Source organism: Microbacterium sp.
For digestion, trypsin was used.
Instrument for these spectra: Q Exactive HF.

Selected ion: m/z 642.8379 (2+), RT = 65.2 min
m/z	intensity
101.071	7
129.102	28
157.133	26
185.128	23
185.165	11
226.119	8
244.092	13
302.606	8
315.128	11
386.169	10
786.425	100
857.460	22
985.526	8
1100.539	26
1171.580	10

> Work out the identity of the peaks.
- 786.425: y6
- 857.460: y7 +A
- 985.526: y8 +Q
- 1100.539: y9 +D
- 1171.580: y10 +A
- 185.128: b2 +IA
- 157.133: a2
- 226.119: internal PQ
- 244.092: internal DQ
- 315.128: internal ADQ
- 386.169: internal ADQA
- 101.071: immonium Q

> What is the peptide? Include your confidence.
1. IADQAPQWSLR - 0.99

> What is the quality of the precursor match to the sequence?
Theoretical m/z 642.8384; mass error -0.8 ppm.

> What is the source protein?
Glycosyltransferase (PWF71_10720, A0AAJ5SHE8, Microbacterium maritypicum), residues 205 to 215; number of other genes with the same peptide: 1.